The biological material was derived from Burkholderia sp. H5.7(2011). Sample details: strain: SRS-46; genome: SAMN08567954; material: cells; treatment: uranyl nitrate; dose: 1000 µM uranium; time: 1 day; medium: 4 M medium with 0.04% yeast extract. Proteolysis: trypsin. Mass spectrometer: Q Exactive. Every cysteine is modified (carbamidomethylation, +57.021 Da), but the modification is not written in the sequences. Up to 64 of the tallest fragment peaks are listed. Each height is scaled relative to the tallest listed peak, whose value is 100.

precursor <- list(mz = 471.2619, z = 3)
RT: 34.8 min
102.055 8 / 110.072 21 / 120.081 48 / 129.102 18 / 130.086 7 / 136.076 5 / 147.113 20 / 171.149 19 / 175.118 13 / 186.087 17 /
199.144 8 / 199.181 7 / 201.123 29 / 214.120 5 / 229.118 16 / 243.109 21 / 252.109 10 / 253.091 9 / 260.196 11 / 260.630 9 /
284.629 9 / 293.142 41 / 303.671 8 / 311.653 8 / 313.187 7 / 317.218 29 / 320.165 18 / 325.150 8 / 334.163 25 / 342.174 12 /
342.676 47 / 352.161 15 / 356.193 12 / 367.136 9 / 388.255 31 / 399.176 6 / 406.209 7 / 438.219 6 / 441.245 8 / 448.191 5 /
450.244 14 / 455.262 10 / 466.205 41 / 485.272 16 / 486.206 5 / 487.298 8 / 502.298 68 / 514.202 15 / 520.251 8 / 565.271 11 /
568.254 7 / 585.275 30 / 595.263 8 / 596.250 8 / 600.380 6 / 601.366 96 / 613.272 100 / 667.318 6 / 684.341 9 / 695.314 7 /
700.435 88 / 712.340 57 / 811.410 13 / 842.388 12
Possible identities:
* VDHNFVVVNAGLK: very high
PTMs: none; Mass error: +1.4 ppm; Matched intensity: 71%; Cleavages seen: 10 of 12; Order taken from the database: V1-H3
Peak identities:
613.272  b5
601.366  y6
700.435  y7
502.298  y5
712.340  b6
120.081  Imm-F
466.205  b4
388.255  y4
585.275  a5
317.218  y3
243.109  NAG internal
110.072  Imm-H
147.113  y1
171.149  VV-CO internal
129.102  y1-H2O
186.087  NA internal
485.272  y5-NH3
352.161  b3
514.202  DHNF internal
811.410  b7
356.193  NAGL internal
260.196  y2
252.109  HN internal
253.091  DH internal
684.341  a6
367.136  DHN internal
199.144  VV internal
596.250  b5-NH3
595.263  b5-H2O
406.209  b7++
130.086  y1-NH3
695.314  b6-NH3
313.187  VVN internal
399.176  HNF internal
448.191  b4-H2O
214.120  VN internal